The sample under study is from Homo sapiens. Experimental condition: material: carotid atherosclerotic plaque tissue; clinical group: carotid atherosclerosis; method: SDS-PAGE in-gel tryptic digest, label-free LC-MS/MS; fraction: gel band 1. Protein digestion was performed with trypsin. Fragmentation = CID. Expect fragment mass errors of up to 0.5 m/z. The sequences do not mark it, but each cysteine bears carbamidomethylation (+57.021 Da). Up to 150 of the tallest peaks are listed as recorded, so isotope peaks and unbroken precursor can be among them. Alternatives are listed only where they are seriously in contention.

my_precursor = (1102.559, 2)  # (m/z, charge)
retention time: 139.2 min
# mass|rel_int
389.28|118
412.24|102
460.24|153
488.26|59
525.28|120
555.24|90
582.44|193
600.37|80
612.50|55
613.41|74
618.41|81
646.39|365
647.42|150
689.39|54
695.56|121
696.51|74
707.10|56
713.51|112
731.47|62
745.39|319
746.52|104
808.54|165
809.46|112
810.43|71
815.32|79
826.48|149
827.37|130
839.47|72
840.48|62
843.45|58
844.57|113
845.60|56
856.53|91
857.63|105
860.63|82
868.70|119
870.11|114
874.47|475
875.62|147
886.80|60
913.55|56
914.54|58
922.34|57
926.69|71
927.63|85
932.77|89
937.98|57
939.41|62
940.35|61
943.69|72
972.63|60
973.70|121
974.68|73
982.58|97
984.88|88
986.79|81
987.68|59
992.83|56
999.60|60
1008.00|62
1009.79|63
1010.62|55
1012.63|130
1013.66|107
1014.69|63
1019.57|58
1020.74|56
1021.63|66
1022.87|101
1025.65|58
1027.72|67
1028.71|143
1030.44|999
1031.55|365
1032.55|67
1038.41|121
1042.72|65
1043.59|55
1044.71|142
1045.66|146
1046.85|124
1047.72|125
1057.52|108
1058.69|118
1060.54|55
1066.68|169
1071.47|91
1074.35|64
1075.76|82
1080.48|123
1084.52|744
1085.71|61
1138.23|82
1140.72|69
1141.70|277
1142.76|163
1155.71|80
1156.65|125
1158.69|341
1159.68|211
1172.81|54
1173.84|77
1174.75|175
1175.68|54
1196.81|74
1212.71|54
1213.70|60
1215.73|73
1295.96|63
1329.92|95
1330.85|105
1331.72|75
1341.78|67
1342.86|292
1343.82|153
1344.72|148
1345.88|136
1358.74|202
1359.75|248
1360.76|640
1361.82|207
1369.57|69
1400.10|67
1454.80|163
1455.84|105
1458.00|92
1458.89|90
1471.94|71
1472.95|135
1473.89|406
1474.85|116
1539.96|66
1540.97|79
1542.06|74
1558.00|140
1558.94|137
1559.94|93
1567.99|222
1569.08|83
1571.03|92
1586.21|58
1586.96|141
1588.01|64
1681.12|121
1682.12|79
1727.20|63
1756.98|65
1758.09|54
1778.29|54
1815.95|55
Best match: TSTASGLLLW[Oxidation]QGVEVGEAGQGK (75%)
Measured neutral mass: 2203.103 Da
Interpreted peaks: 1030.44 y11 | 1360.76 y13 | 874.47 y9 | 1473.89 y14 | 646.39 y7 | 1031.55 y11 isotope | 1158.69 y12 | 745.39 y8 | 1159.68 y12 isotope | 1361.82 y13 isotope | 1174.75 b11 | 460.24 y5 | 647.42 y7 isotope | 826.48 b9-18 | 875.62 y9 isotope | 1028.71 b10-18 | 1586.96 y15 | 1156.65 b11-18 | 973.70 y10 | 389.28 y4 | 1474.85 y14 isotope | 844.57 b9 | 713.51 b8-18 | 1330.85 b13 | 746.52 y8 isotope | 856.53 y9-18 | 618.41 b7 | 600.37 b7-18 | 1540.97 b15-18 | 1331.72 b13 isotope | 1542.06 b15-18 isotope | 974.68 y10 isotope | 1140.72 y12-18 | 1756.98 y17 | 1588.01 y15 isotope | 731.47 b8 | 1213.70 b12-18 | 845.60 b9 isotope | 1815.95 b18 | 1758.09 y17 isotope | 1175.68 b11 isotope